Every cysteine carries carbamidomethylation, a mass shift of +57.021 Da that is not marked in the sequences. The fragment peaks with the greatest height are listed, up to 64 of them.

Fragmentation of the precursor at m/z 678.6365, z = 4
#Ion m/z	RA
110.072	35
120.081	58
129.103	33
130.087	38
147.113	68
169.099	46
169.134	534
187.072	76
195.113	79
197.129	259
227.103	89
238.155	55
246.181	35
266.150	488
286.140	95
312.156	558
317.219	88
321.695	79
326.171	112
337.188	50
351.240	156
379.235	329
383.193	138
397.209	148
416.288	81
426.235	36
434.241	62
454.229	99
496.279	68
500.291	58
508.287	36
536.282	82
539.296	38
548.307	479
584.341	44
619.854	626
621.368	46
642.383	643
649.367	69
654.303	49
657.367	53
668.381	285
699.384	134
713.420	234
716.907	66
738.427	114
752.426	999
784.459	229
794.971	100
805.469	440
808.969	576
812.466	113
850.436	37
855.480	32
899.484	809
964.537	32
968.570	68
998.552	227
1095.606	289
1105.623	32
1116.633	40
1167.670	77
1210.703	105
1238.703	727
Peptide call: DAVLHLRPPPAAPPALPVDAAPEVAVK (0.99)
Calculated mass: 2710.5170 Da | Error: -0.0 ppm | Observed mass: 2710.517 Da
Peak identities:
y1+ +K: 147.11
y2+ +V: 246.18
y3+ +A: 317.22
y4+ +V: 416.29
y6+ +PE: 642.38
y6++: 321.70
y7+ +A: 713.42
y8+ +A: 784.46
y9+ +D: 899.48
y10+ +V: 998.55
y11+ +P: 1095.61
y11++: 548.31
b2+ +DA: 187.07
b3+ +V: 286.14
b5+ +LH: 536.28
b6+ +L: 649.37
b7+ +R: 805.47
b9++ +PP: 500.29
b11+ +PA: 1167.67
b11++: 584.34
b12+ +A: 1238.70
b12++: 619.85
b13++ +P: 668.38
b14++ +P: 716.91
b15++ +A: 752.43
b16++ +L: 808.97
b19++ +PVD: 964.54
y1-H2O+: 129.10
y1-NH3+: 130.09
y11-H2O++: 539.30
a5+: 508.29
a6+: 621.37
a12+: 1210.70
PA internal: 169.10
PV-CO internal: 169.13
PP internal: 195.11
PV internal: 197.13
PE internal: 227.10
PPA internal: 266.15
PVD internal: 312.16
PEV internal: 326.17
PPAA internal: 337.19
PPAL internal: 379.24
PVDA internal: 383.19
APEV internal: 397.21
PPPAA internal: 434.24
PVDAA internal: 454.23
PEVAV internal: 496.28
Imm-H: 110.07

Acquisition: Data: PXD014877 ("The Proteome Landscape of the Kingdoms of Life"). Recorded for this sample: organism: Gallus gallus; fraction: high-pH fraction 7. The peptides result from digestion with trypsin. Acquired on Q Exactive with HCD.